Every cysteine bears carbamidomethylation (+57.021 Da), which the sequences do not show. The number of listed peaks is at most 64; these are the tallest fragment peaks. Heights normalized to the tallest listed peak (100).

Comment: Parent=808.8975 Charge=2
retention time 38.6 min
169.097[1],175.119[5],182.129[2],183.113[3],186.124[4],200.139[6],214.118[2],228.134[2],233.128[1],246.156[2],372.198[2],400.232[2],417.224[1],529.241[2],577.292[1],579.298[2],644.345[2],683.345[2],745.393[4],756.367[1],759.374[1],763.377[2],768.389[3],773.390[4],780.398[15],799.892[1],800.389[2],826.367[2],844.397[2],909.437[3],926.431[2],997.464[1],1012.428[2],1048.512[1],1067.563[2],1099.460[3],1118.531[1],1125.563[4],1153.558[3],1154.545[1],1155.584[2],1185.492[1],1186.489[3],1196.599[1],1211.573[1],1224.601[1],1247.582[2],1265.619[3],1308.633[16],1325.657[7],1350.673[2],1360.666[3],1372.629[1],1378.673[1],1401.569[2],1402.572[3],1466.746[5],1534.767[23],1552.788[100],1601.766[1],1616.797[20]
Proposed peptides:
* QVPYREPPGEAM[+15.9949]AR 90%
Matched intensity: 24% | Protein match: Uncharacterized protein (g.32128, A0A1B6EJF4) | Protein positions: 138-151
Peak labels:
y1+ 175.12
a2+ 200.14
b2+ 228.13
y2+ 246.16
y4-CH4SO+ 400.23
b10++ 577.29
b5+ 644.35
y7-CH4SO+ 683.35
a6+ 745.39
b6-NH3+ 756.37
b6+ 773.39
y8-CH4SO+ 780.40
parent-H2O++ 799.89
parent-NH3++ 800.39
y8+ 844.40
y9-CH4SO+ 909.44
a10+ 1125.56
b10+ 1153.56
a11+ 1196.60
b11+ 1224.60
y12-CH4SO+ 1325.66
y12-NH3+ 1372.63
b13-CH4SO+ 1378.67

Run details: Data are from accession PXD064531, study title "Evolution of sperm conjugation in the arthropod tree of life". Conditions of this sample: organism: Cuerna striata; material: spermatostyles (pooled from several males); extract: SDS-PAGE gel slice, in-gel tryptic digest; fraction: gel slice 2. Proteolysis: trypsin. The peptides were measured on Orbitrap Fusion Lumos.